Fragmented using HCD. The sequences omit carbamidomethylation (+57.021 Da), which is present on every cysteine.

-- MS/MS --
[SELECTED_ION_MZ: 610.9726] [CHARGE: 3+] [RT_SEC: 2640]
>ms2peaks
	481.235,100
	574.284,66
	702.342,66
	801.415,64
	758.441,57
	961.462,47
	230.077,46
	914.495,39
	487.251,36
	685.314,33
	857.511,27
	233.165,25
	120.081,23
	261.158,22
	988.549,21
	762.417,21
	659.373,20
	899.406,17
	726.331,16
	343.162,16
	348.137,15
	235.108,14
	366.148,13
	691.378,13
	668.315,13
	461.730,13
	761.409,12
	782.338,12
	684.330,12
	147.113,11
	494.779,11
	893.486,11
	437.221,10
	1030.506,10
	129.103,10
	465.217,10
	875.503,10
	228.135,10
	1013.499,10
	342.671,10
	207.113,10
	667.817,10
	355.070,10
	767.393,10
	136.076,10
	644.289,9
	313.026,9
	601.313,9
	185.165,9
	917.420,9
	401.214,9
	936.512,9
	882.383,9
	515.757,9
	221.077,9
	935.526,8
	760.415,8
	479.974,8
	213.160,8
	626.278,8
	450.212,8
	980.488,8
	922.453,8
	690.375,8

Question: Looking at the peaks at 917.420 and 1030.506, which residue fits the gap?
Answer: The interval measures 113.086 and matches leucine or isoleucine (L/I), residue mass 113.084.

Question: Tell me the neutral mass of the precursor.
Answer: First m/z − 1.00728, then × 3: 1829.896 Da.

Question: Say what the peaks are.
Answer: 129.10 y1-H2O | 147.11 y1 | 185.17 internal VL-CO | 213.16 internal VL | 228.14 internal NL | 230.08 b2 | 261.16 y2 | 342.67 y6-H2O++ | 343.16 b3 | 401.21 y7++ | 487.25 y4 | 574.28 y5 | 626.28 b6-H2O | 644.29 b6 | 684.33 y6-H2O | 685.31 y6-NH3 | 702.34 y6 | 801.42 y7 | 899.41 b9-H2O | 914.50 y8 | 917.42 b9 | 1030.51 b10

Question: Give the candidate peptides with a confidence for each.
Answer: DNLDSVSSVLVQSPENK [0.99]

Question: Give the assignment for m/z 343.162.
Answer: m/z: 343.162 | Ion: b3 | Description: the first 3 residues (DNL), charge 1+